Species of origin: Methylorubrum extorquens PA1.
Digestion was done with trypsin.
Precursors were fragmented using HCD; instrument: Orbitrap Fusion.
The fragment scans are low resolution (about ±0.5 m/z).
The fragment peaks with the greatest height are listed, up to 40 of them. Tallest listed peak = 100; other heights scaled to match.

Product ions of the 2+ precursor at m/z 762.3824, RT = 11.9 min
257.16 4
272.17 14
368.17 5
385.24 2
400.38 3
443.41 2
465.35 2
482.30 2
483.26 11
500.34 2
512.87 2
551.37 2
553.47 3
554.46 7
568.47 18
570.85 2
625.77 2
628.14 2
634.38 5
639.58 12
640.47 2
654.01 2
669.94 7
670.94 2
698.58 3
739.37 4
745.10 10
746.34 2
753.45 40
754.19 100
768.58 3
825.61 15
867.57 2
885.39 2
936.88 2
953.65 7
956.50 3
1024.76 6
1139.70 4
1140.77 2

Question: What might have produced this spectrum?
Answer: QGAQDAQGEAPAKPR, probability 99%

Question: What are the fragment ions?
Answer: 272.17 [y2], 400.38 [y3], 568.47 [y5], 639.58 [y6], 768.58 [y7], 825.61 [y8], 953.65 [y9], 1024.76 [y10], 512.87 [y10++], 1139.70 [y11], 634.38 [y12++], 669.94 [y13++], 698.58 [y14++], 257.16 [b3], 385.24 [b4], 500.34 [b5], 885.39 [b9], 956.50 [b10], 368.17 [b4-NH3], 482.30 [b5-H2O], 483.26 [b5-NH3], 553.47 [b6-H2O], 554.46 [b6-NH3], 739.37 [b8-NH3], 867.57 [b9-H2O], 753.45 [precursor-H2O++], 640.47 [y6 iso1], 1140.77 [y11 iso1]

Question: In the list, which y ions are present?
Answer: y2, y3, y5, y6, y7, y8, y9, y10, y11, y12, y13 and y14.